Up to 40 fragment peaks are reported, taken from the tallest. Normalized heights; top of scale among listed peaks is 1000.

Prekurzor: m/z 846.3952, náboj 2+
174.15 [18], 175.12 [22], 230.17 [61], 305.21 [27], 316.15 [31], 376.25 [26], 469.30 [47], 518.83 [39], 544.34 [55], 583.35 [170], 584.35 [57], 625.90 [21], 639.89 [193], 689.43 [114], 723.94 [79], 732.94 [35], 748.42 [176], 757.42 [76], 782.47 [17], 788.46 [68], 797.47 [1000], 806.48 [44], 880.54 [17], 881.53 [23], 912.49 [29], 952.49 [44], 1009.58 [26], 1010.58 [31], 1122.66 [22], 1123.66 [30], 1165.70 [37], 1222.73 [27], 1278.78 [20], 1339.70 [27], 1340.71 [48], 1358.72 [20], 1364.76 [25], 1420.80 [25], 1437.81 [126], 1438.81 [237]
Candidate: (+304.21)-GLS(+79.97)PAMS(+79.97)PALQR [90%]
Mods: a TMTpro tag on the N-terminus, phosphorylation on S3 and phosphorylation on S7 | Formula: C60[13C]7H117N17[15N]2O25P2S | Mass error: -4.8 ppm | Backbone bonds with an ion: 2 of 11 | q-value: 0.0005
Identified fragments:
174.15 [18] [unassigned], 175.12 [22] [y1], 230.17 [61] [unassigned], 305.21 [27] [tag ion], 316.15 [31] [unassigned], 376.25 [26] [unassigned], 469.30 [47] [unassigned], 518.83 [39] [unassigned], 544.34 [55] [b3-H3PO4], 583.35 [170] [unassigned], 584.35 [57] [y5], 625.90 [21] [unassigned], 639.89 [193] [unassigned], 689.43 [114] [unassigned], 723.94 [79] [unassigned], 732.94 [35] [unassigned], 748.42 [176] [unassigned], 757.42 [76] [unassigned], 782.47 [17] [unassigned], 788.46 [68] [unassigned], 797.47 [1000] [unassigned], 806.48 [44] [unassigned], 880.54 [17] [unassigned], 881.53 [23] [unassigned], 912.49 [29] [unassigned], 952.49 [44] [y9-H3PO4], 1009.58 [26] [unassigned], 1010.58 [31] [unassigned], 1122.66 [22] [unassigned], 1123.66 [30] [unassigned], 1165.70 [37] [unassigned], 1222.73 [27] [unassigned], 1278.78 [20] [unassigned], 1339.70 [27] [unassigned], 1340.71 [48] [unassigned], 1358.72 [20] [unassigned], 1364.76 [25] [unassigned], 1420.80 [25] [unassigned], 1437.81 [126] [unassigned], 1438.81 [237] [unassigned]

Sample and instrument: Organisms in this study: Homo sapiens and Bos taurus. The sample: strain: Expi293; material: cell line tryptic peptides; treatment: pooled quench conditions; extract: phosphopeptide enriched (Zr IMAC); pooled channels: Tris, hydroxylamine, methylamine quench. Peptides were generated by digestion with trypsin. Instrument: Orbitrap Ascend, HCD.